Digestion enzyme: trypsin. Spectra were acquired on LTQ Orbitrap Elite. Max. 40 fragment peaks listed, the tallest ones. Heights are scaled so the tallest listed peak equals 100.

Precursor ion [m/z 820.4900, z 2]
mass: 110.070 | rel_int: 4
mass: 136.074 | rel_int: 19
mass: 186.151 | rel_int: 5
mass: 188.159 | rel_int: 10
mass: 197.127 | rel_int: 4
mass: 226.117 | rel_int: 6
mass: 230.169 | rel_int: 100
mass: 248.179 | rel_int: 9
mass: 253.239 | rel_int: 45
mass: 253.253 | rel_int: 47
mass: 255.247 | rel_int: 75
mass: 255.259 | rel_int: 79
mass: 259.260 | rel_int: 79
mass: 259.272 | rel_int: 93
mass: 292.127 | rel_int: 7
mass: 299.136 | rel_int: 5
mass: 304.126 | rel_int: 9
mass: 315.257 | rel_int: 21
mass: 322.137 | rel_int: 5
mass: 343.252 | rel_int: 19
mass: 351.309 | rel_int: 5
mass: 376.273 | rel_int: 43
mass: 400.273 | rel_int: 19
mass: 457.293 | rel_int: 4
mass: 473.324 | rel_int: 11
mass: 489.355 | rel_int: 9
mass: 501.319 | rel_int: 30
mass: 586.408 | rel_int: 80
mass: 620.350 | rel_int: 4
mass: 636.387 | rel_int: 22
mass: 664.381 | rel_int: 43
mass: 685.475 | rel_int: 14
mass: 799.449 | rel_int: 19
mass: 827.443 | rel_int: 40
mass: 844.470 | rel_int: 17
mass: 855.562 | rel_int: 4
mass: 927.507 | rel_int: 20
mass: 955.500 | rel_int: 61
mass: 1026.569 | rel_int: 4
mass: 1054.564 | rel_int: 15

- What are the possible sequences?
  (tmt)-LGTYYQVPIK(tmt) [0.99]

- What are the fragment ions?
    230.169 whole tag
  586.408 y(3)
  955.500 b(6)
  376.273 y(1)
  664.381 b(4)
  827.443 b(5)
  501.319 b(3)
  636.387 a(4)
  315.257 a(1)
  927.507 a(6)
  400.273 b(2)
  136.074 imm. Y
  799.449 a(5)
  343.252 b(1)
  1054.564 b(7)
  685.475 y(4)
  473.324 a(3)
  489.355 y(2)
  304.126 GTY-H2O internal
  322.137 GTY internal
  1026.569 a(7)

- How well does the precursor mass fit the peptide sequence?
  Theoretical m/z = 820.4948, thus error = -5.9 ppm.